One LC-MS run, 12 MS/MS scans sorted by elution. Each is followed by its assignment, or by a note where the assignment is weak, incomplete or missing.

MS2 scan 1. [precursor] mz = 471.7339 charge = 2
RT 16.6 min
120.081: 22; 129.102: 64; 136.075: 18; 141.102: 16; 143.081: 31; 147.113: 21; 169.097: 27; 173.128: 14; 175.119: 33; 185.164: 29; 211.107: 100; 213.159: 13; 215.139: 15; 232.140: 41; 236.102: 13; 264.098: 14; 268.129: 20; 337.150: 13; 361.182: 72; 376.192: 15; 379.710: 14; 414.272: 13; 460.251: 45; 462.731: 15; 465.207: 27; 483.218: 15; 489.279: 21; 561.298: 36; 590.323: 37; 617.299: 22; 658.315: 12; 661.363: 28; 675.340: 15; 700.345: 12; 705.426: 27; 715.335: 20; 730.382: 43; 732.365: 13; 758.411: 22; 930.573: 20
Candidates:
1. LN(-17.03)GNTVEGR (prob. 75%)
Ions assigned: 175.119 y1 | 232.140 y2 | 361.182 y3 | 460.251 y4 | 561.298 y5 | 675.340 y6 | 732.365 y7 | 211.107 b2 | 268.129 b3 | 483.218 b5 | 658.315 y6-NH3 | 715.335 y7-NH3 | 465.207 b5-H2O | 462.731 p-H2O++

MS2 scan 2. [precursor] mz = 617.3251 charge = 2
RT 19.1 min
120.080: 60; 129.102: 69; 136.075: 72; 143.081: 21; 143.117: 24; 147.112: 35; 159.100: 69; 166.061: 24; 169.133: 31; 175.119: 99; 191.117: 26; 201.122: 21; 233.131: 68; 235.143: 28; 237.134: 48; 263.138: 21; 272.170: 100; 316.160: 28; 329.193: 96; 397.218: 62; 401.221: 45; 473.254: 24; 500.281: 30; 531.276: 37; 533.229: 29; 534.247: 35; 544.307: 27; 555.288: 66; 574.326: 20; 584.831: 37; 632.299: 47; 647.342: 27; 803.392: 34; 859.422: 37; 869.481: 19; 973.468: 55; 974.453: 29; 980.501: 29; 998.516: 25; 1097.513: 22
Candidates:
1. GEGKKAVDC(+57.02)LR isolated at M+1 (prob. 40%)
Ions assigned: 175.119 y1 | 500.281 b5

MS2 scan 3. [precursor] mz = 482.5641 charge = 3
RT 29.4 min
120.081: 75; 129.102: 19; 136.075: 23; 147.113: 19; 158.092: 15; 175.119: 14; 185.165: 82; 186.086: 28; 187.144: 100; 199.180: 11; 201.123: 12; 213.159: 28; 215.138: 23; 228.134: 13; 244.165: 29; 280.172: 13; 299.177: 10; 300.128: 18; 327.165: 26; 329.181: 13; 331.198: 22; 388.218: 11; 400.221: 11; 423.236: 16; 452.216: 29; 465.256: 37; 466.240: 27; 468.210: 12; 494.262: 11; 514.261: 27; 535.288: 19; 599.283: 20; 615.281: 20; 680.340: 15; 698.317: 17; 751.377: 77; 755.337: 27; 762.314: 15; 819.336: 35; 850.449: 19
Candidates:
1. TINANIGM(+31.99)FGTM(+15.99)K (prob. 90%)
Modifications: dioxidation on M8 and oxidation on M12; Chemical formula: C60H100N16O21S2; Calculated mass: 1444.6690 Da; Explained intensity: 48%; Organism: Arabidopsis thaliana
Ions assigned: 147.113 y1 | 452.216 y4 | 599.283 y5 | 762.314 y6 | 819.336 y7 | 215.138 b2 | 329.181 b3 | 400.221 b4 | 514.261 b5 | 129.102 y1-H2O | 331.198 y3-CH4SO | 388.218 y4-CH4SO | 535.288 y5-CH4SO | 698.317 y6-CH4SO | 755.337 y7-CH4SO | 187.144 a2 | 300.128 int(NAN) | 120.081 imm(F)

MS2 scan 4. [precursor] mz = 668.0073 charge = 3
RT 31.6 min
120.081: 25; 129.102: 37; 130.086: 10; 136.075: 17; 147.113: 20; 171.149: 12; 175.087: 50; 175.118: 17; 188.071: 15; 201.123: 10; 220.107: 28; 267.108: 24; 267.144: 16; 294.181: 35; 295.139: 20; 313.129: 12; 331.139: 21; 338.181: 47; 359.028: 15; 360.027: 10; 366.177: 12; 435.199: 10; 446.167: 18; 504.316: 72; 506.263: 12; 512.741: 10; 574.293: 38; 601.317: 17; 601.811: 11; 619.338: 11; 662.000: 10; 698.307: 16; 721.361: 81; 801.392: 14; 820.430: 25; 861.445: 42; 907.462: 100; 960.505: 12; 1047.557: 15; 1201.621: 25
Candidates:
1. W(+15.99)QDIKNPGSVNQDPIFK (prob. 75%)
Ions assigned: 147.113 y1 | 294.181 y2 | 504.316 y4 | 619.338 y5 | 861.445 y7 | 960.505 y8 | 1047.557 y9 | 1201.621 y11 | 601.317 y11++ | 331.139 b2 | 446.167 b3 | 801.392 b6 | 129.102 y1-H2O | 130.086 y1-NH3 | 313.129 b2-H2O | 512.741 b9-H2O++ | 175.087 a1 | 662.000 p-H2O+++ | 120.081 imm(F)

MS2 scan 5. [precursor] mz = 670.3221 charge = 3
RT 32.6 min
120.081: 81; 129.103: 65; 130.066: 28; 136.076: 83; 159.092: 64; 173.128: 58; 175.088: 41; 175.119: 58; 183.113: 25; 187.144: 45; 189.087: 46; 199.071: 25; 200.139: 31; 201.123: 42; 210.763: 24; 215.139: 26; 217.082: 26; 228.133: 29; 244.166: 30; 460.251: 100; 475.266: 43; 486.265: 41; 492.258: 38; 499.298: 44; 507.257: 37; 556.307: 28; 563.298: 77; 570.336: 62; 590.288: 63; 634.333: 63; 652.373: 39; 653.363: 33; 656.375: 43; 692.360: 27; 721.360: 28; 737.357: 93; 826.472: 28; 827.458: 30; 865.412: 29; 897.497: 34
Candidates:
1. DTSTEVKELDEQAAAVM(+15.99)R (prob. 25%)
2. TINQVQETGSS(+27.99)VFDATQR (prob. 15%)
3. TINQVQETGS(+27.99)SVFDATQR (prob. 15%)
Ions assigned under the best match: 175.119 y1 | 492.258 y4 | 563.298 y5 | 634.333 y6 | 217.082 b2 | 499.298 y5-CH4SO | 570.336 y6-CH4SO | 199.071 b2-H2O | 189.087 a2

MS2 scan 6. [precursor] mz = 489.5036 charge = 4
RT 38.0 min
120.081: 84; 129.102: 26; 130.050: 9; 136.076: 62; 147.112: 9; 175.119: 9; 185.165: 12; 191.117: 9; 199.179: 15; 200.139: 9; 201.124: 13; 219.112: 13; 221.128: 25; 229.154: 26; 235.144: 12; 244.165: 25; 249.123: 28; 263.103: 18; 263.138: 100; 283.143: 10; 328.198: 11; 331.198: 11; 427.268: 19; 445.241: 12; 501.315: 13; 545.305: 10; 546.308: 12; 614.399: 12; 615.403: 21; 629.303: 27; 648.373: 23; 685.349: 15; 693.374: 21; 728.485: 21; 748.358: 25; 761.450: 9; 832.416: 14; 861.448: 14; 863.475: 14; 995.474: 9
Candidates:
1. KAQVEEFYVITW(+15.99)NSPK (prob. 75%)
Ions assigned: 147.112 y1 | 244.165 y2 | 331.198 y3 | 445.241 y4 | 748.358 y6 | 861.448 y7 | 200.139 b2 | 328.198 b3 | 427.268 b4 | 685.349 b6 | 832.416 b7 | 995.474 b8 | 129.102 y1-H2O | 629.303 y5-H2O | 235.144 int(YV-CO) | 263.138 int(YV) | 120.081 imm(F) | 136.076 imm(Y)

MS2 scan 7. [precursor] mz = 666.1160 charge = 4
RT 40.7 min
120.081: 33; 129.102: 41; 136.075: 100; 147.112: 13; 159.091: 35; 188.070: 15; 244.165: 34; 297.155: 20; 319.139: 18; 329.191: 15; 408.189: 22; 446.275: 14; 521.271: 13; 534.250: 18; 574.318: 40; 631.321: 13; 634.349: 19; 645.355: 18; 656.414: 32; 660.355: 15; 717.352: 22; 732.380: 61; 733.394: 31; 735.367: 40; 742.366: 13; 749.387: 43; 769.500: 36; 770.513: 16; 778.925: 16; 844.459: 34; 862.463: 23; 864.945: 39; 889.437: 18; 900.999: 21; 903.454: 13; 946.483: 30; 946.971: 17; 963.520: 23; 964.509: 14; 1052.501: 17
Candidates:
1. KLGFPILYGDGSRPSVLQSAGVSSPK isolated at M+1 (prob. 90%)
Modifications: none; Chemical formula: C120H194N32O36; Calculated mass: 2659.4334 Da; Explained intensity: 55%
Ions assigned: 147.112 y1 | 244.165 y2 | 574.318 y6 | 645.355 y7 | 732.380 y8 | 778.925 y16++ | 864.945 y18++ | 946.483 y19++ | 631.321 y19+++ | 446.275 b4 | 656.414 b6 | 769.500 b7 | 844.459 b16++ | 900.999 b17++ | 129.102 y1-H2O | 120.081 imm(F) | 136.075 imm(Y)

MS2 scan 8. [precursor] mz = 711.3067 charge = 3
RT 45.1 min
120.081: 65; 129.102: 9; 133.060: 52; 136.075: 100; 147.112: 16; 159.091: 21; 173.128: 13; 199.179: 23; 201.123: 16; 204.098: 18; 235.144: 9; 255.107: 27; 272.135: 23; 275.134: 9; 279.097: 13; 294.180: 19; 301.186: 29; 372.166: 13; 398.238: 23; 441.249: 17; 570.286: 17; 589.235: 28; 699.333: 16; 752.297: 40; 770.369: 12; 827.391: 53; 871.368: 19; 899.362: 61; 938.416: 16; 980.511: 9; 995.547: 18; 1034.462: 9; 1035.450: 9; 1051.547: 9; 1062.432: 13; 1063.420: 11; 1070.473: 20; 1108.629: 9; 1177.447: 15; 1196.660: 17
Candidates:
1. DRW(+15.99)DYFYDQGAEEFFK (prob. 75%)
Ions assigned: 147.112 y1 | 294.180 y2 | 441.249 y3 | 570.286 y4 | 699.333 y5 | 770.369 y6 | 827.391 y7 | 1070.473 y9 | 272.135 b2 | 589.235 b4 | 752.297 b5 | 899.362 b6 | 1062.432 b7 | 1177.447 b8 | 129.102 y1-H2O | 938.416 y8-NH3 | 255.107 b2-NH3 | 871.368 a6 | 279.097 int(DY) | 120.081 imm(F) | 136.075 imm(Y) | 159.091 imm(W)

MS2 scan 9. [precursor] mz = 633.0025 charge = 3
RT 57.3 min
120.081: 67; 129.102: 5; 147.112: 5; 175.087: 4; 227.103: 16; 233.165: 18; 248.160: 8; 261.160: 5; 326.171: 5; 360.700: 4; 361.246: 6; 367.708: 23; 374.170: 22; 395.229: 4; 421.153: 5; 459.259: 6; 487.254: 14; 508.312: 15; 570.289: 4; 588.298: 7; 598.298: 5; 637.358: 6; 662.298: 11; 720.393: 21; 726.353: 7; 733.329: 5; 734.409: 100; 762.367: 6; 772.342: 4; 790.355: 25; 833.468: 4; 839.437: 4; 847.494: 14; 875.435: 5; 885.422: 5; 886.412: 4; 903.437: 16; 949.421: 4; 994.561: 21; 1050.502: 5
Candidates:
1. WAM(+31.99)LGAAGIFIPEFLTK (prob. 50%)
2. W(+31.99)AMLGAAGIFIPEFLTK (prob. 40%)
Ions assigned under the best match: 147.112 y1 | 248.160 y2 | 361.246 y3 | 508.312 y4 | 637.358 y5 | 734.409 y6 | 367.708 y6++ | 847.494 y7 | 994.561 y8 | 421.153 b3 | 662.298 b6 | 733.329 b7 | 790.355 b8 | 903.437 b9 | 1050.502 b10 | 129.102 y1-H2O | 772.342 b8-H2O | 885.422 b9-H2O | 227.103 int(PE) | 233.165 int(IF-CO) | 261.160 int(IF) | 374.170 int(PEF) | 487.254 int(FIPE) | 120.081 imm(F)

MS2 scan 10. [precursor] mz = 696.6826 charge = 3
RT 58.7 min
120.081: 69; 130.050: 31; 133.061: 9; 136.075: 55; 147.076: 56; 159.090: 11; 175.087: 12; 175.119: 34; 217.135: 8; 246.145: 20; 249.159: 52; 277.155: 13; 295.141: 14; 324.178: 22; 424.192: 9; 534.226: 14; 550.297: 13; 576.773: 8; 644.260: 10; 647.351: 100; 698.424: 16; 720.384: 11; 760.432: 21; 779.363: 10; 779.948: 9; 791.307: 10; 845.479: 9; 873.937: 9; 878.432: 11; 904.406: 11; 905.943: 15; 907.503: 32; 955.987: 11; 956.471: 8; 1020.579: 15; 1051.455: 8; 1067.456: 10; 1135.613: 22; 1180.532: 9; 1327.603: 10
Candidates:
1. LYM(+15.99)LDYHDIFLPFLDR isolated at M+1 (prob. 98%)
Modifications: oxidation on M3; Chemical formula: C100H143N21O26S; Calculated mass: 2086.0234 Da; Explained intensity: 63%
Ions assigned: 175.119 y1 | 550.297 y4 | 647.351 y5 | 324.178 y5++ | 760.432 y6 | 907.503 y7 | 1020.579 y8 | 1135.613 y9 | 905.943 y14++ | 277.155 b2 | 424.192 b3 | 1067.456 b8 | 534.226 b8++ | 1180.532 b9 | 1327.603 b10 | 249.159 a2 | 120.081 imm(F) | 136.075 imm(Y)

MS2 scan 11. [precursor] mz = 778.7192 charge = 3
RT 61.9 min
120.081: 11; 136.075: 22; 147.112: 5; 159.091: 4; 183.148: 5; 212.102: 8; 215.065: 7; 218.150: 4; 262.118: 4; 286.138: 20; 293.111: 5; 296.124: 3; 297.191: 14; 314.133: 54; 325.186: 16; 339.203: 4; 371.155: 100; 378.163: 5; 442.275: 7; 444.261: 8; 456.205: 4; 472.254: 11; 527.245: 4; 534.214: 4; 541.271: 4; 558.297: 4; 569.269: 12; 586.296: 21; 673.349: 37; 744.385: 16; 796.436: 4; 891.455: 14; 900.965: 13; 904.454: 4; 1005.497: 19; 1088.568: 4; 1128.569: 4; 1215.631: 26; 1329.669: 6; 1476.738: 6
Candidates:
1. (+27.99)-GEVGYPGGIFNPLNFAPTQEAK (prob. 90%)
Modifications: formylation on the N-terminus; Chemical formula: C107H156N26O33; Calculated mass: 2333.1328 Da; Explained intensity: 82%
Ions assigned: 147.112 y1 | 218.150 y2 | 673.349 y6 | 744.385 y7 | 891.455 y8 | 1005.497 y9 | 1215.631 y11 | 1476.738 y13 | 900.965 y17++ | 215.065 b2 | 314.133 b3 | 371.155 b4 | 534.214 b5 | 296.124 b3-H2O | 286.138 a3 | 212.102 int(NP) | 262.118 int(FN) | 325.186 int(NPL) | 456.205 int(PTQE) | 472.254 int(IFNP) | 527.245 int(PTQEA) | 586.296 int(PGGIFN) | 120.081 imm(F) | 136.075 imm(Y)

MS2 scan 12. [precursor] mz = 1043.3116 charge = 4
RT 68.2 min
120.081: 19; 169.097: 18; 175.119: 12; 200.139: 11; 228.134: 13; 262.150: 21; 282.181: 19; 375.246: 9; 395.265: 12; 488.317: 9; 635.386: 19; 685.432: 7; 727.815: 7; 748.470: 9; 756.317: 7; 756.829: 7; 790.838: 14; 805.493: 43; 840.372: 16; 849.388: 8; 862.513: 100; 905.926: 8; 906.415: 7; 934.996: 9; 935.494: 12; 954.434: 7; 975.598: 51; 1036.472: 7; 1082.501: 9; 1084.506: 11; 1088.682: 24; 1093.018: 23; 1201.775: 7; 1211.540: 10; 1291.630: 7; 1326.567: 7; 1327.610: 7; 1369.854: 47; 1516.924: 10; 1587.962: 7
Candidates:
1. NIDFAAHNAQEDQGSVLFNLIGNLAFPALLIGGLFLLSR isolated at M+1 (prob. 99%)
Modifications: none; Chemical formula: C192H298N50O54; Calculated mass: 4168.2109 Da; Explained intensity: 90%
Ions assigned: 175.119 y1 | 262.150 y2 | 488.317 y4 | 635.386 y5 | 748.470 y6 | 805.493 y7 | 862.513 y8 | 975.598 y9 | 1088.682 y10 | 1201.775 y11 | 1369.854 y13 | 685.432 y13++ | 1516.924 y14 | 1587.962 y15 | 228.134 b2 | 954.434 b9 | 1082.501 b10 | 1211.540 b11 | 1326.567 b12 | 727.815 b13++ | 905.926 b17++ | 1036.472 b19++ | 1093.018 b20++ | 1291.630 b24++ | 790.838 b15-H2O++ | 840.372 b16-H2O++ | 1084.506 b20-NH3++ | 200.139 a2 | 169.097 int(PA) | 282.181 int(PAL) | 395.265 int(PALL) | 120.081 imm(F)

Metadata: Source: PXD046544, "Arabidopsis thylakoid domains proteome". The sample was taken from Arabidopsis thaliana. Protease: trypsin. Data were collected with HCD fragmentation on Q Exactive.